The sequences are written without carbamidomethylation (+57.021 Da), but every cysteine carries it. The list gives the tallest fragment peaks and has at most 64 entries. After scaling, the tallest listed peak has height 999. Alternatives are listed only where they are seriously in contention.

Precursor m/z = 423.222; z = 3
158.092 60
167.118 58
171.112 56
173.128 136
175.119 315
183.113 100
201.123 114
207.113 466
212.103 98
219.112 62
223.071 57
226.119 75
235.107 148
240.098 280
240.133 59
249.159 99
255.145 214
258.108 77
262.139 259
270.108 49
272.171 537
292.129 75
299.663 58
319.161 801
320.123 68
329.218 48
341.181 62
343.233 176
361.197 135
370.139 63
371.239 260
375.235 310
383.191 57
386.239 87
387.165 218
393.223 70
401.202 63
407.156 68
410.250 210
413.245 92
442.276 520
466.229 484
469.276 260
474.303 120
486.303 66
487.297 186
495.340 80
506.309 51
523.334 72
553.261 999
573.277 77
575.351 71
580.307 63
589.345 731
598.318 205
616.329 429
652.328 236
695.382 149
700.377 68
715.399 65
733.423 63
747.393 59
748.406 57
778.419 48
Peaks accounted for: 262.139 y_2 +DK; 319.161 y_3 +G; 466.229 y_4 +F; 553.261 y_5 +S; 652.328 y_6 +V; 329.218 b_3 +KSL; 386.239 b_4 +G; 616.329 b_6 +TE; 715.399 b_7 +V; 469.276 b_5-H2O; 598.318 b_6-H2O; 299.663 b_6-H2O^2+; 292.129 int SFG; 320.123 int FGD; 401.202 int LGTE; 407.156 int SFGD
Likeliest peptide: KSLGTEVSFGDK 99%
Molecular formula: C55H90N14O20
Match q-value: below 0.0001
Protein's organism: Ruegeria pomeroyi
Precursor neutral mass: 1266.644 Da

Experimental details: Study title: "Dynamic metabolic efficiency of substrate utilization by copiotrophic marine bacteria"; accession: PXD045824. The study covers Alteromonas macleodii and Ruegeria pomeroyi DSS-3. Sample details: strain: DSS-3; material: cells; medium: acetate. Proteolytic enzyme: trypsin. Acquisition was done on Orbitrap Fusion.